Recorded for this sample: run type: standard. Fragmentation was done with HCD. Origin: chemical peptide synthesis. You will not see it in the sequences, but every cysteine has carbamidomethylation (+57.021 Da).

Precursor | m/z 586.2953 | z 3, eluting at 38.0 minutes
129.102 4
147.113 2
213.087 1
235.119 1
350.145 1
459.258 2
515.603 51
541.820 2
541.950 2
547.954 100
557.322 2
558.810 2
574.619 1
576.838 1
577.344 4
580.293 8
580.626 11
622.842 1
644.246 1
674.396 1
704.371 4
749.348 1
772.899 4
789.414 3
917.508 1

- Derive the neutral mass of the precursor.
  (m/z − 1.00728) × 3 = 1755.864 Da.

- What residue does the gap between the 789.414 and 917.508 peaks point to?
  The step is 128.094; lysine (K) has residue mass 128.095 and matches it.

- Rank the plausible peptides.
  DPHYMPVKDWEVLK
Match confidence: very high, 99%

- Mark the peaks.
  - 147.113: y_1
- 789.414: y_6
- 917.508: y_7
- 459.258: y_7^2
- 557.322: y_9^2
- 622.842: y_10^2
- 704.371: y_11^2
- 772.899: y_12^2
- 515.603: y_12^3
- 547.954: y_13^3
- 213.087: b_2
- 350.145: b_3
- 644.246: b_5
- 749.348: b_12^2
- 129.102: y_1-18
- 580.293: precursor-18^3
- 580.626: precursor-17^3